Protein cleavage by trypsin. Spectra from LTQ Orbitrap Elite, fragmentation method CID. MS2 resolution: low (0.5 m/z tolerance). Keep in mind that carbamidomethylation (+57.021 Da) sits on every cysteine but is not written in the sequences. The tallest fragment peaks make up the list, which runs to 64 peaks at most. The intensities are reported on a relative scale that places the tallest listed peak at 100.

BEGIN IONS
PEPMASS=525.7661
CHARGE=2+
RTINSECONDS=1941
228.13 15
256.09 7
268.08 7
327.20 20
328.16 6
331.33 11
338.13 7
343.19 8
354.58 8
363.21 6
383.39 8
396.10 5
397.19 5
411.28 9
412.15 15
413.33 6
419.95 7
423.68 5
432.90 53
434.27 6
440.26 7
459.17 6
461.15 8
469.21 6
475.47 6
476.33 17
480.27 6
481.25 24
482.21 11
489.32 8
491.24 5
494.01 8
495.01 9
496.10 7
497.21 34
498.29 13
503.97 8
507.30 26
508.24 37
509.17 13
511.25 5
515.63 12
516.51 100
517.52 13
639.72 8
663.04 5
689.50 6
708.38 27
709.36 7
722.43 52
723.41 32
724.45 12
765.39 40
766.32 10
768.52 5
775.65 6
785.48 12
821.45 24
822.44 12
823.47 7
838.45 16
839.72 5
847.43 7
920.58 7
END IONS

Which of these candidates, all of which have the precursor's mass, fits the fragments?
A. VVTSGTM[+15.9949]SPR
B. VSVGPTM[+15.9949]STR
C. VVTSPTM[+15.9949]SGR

B - VSVGPTM[+15.9949]STR. How many b and y ions does each candidate match? 1 for A, 10 for B and 1 for C.

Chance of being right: 99%
What each peak is: p-H2O++ (516.51), y_8++ (432.90), y_7 (765.39), y_6 (708.38), y_9++ (476.33), y_7 iso1 (766.32), b_4 (343.19), y_7++ (383.39), y_8-NH3 (847.43), y_6 iso1 (709.36), b_3-H2O (268.08), b_5 (440.26), y_3 (363.21)